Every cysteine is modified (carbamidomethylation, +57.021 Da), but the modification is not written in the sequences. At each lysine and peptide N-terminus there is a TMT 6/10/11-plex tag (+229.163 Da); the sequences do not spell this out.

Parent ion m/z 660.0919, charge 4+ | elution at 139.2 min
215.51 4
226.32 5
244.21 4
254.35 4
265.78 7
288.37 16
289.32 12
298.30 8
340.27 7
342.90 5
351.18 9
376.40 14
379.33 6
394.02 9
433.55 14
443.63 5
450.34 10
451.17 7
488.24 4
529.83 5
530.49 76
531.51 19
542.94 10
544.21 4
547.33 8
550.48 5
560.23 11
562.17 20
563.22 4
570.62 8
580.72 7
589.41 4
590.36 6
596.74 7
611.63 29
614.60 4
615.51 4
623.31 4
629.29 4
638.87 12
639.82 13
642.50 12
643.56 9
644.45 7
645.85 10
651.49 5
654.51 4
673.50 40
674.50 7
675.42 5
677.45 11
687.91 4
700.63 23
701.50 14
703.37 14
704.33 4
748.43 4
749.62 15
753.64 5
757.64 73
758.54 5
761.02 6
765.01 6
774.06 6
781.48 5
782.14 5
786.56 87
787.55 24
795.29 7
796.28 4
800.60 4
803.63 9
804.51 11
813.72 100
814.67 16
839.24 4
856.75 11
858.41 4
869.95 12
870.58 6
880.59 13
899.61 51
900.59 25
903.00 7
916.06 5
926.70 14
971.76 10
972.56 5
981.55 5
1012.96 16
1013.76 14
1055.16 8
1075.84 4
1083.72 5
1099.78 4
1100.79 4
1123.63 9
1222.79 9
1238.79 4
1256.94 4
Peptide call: SGLGELILPENEPGSSIM(+15.99)PGK + a calcium ion in place of two protons (+37.947 Da) (site open), 80%; SGLGELILPENEP(+15.99)GSSIMPGK with a calcium ion in place of two protons (+37.947 Da); the site is not settled, 10%
Protein: Fumarate hydratase, mitochondrial (Fh, P97807)
Annotation (best match):
y_13^2	813.72
b_6	786.56
y_3	530.49
b_7	899.61
b_5	673.50
b_7+i	900.59
b_6+i	787.55
y_11^2	700.63
y_3+i	531.51
y_2	433.55
y_1	376.40
y_15^2	926.70
y_14^2	869.95
y_4	677.45
y_13-H2O^2	804.51
b_7^2	450.34
b_6^2	394.02
b_5+i	674.50
y_12^2	765.01
b_10	1238.79
y_9-H2O	1100.79

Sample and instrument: Sample organism: Mus musculus. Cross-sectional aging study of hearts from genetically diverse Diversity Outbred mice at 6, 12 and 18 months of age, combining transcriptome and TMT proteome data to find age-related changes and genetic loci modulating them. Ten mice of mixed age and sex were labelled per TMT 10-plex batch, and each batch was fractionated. Proteolysis: trypsin. Setup: Orbitrap Fusion, CID. Low-resolution MS/MS; allow 0.5 m/z on fragment masses.